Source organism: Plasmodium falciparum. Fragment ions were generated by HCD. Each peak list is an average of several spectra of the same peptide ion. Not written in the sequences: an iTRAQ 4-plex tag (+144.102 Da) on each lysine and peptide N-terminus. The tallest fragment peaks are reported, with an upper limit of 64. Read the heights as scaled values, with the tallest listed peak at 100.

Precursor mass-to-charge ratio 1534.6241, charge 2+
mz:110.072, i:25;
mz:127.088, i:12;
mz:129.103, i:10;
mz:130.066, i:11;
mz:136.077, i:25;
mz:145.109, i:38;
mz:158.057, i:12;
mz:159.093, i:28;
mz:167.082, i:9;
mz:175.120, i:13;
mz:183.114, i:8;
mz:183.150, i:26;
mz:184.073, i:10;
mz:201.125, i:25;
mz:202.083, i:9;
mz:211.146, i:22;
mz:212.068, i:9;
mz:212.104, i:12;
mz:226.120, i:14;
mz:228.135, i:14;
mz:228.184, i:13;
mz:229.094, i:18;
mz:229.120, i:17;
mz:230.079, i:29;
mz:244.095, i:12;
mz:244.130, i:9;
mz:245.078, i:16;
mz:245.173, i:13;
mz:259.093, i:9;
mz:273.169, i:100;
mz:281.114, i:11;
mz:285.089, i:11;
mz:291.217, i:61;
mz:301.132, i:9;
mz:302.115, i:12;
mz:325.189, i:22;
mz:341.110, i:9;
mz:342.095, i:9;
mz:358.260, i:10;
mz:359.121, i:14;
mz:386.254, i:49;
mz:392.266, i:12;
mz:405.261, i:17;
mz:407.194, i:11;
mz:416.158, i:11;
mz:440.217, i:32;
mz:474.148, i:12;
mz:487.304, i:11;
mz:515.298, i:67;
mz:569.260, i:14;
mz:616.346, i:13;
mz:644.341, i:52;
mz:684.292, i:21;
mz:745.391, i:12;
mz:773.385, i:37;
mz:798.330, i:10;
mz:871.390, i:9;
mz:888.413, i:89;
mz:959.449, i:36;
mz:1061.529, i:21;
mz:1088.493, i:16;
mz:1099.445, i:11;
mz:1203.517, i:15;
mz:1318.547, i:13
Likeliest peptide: QIEEEDAEDDEEPLNDEDNWDIDF, probability 90%
Modifications: only the fixed ones
Elemental formula: C126[13C]3H182N29[15N]O57
Matched intensity: 71%
Cleavages seen: 11 of 23
Species: Plasmodium falciparum
Ions assigned: 281.114 = y2 +DF | 273.169 = b1 +Q | 386.254 = b2 +I | 515.298 = b3 +E | 644.341 = b4 +E | 773.385 = b5 +E | 888.413 = b6 +D | 959.449 = b7 +A | 1088.493 = b8 +E | 1203.517 = b9 +D | 1318.547 = b10 +D | 871.390 = b6-17 | 245.173 = a1 | 358.260 = a2 | 487.304 = a3 | 616.346 = a4 | 745.391 = a5 | 183.150 = internal-PL-28 | 201.125 = internal-DI-28 | 202.083 = internal-ND-28 | 211.146 = internal-PL | 228.135 = internal-LN | 229.120 = internal-DI | 230.079 = internal-ND | 245.078 = internal-ED | 259.093 = internal-EE | 301.132 = internal-NW | 302.115 = internal-WD | 325.189 = internal-PLN | 341.110 = internal-NDE-18 | 359.121 = internal-NDE | 416.158 = internal-DNW | 440.217 = internal-PLND | 474.148 = internal-NDED | 569.260 = internal-PLNDE | 684.292 = internal-PLNDED | 159.093 = imm(W) | 145.109 = tag ion